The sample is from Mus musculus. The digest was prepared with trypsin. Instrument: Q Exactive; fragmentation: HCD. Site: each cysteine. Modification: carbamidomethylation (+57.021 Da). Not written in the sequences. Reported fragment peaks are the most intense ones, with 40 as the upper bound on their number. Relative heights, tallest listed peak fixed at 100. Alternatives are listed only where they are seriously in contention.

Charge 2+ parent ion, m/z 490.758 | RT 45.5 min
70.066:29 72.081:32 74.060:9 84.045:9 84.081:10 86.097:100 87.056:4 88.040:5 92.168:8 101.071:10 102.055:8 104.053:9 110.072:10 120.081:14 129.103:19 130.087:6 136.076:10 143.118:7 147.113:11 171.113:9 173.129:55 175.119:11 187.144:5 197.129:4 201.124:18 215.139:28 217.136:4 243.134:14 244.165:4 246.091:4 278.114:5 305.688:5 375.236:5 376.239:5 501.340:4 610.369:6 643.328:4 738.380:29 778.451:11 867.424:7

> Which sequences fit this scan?
1. LESFESLR, 99%

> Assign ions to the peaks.
84.045 = Imm-E-18, 86.097 = Imm-L/I, 102.055 = Imm-E, 120.081 = Imm-F, 175.119 = y(1), 215.139 = a(2), 243.134 = b(2), 375.236 = y(3), 738.380 = y(6), 867.424 = y(7)